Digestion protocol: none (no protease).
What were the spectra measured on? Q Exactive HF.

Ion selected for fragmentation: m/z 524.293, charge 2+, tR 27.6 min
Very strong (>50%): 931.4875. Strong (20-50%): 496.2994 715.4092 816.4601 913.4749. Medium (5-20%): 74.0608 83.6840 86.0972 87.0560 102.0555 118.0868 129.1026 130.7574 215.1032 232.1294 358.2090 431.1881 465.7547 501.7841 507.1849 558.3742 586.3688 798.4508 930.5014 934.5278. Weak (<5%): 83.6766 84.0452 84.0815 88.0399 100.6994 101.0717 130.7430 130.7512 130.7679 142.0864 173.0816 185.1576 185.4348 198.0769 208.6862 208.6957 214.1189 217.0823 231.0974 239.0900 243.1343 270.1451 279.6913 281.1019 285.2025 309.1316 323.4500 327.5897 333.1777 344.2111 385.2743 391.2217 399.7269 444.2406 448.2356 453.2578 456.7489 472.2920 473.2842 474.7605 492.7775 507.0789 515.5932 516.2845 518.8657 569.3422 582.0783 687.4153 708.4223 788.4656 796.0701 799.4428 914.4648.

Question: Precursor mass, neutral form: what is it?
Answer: 1046.571 Da [(m/z − 1.00728) × 2].

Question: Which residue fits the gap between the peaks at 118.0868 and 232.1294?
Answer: For a gap of 114.0426, the match is asparagine (N), with residue mass 114.0429.

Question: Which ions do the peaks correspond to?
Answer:
* 118.0868 = y1 +V
* 232.1294 = y2 +N
* 333.1777 = y3 +T
* 285.2025 = b2 +KR
* 473.2842 = b4 +TS
* 586.3688 = b5 +I
* 715.4092 = b6 +E
* 358.2090 = b6++
* 816.4601 = b7 +T
* 930.5014 = b8 +N
* 465.7547 = b8++
* 214.1189 = y2-H2O
* 215.1032 = y2-NH3
* 569.3422 = b5-NH3
* 798.4508 = b7-H2O
* 399.7269 = b7-H2O++
* 913.4749 = b8-NH3
* 456.7489 = b8-H2O++
* 558.3742 = a5
* 687.4153 = a6
* 788.4656 = a7
* 74.0608 = T immonium
* 84.0452 = E-H2O immonium
* 84.0815 = K-NH3 immonium
* 86.0972 = L/I immonium
* 87.0560 = N immonium
* 102.0555 = E immonium

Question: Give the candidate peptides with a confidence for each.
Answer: {"KRTSIETNV": "99%"}

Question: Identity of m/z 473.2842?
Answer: Assignment for m/z 473.2842: b4, i.e. the first 4 residues (KRTS), charge 1+.

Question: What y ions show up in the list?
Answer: y1, y2 and y3.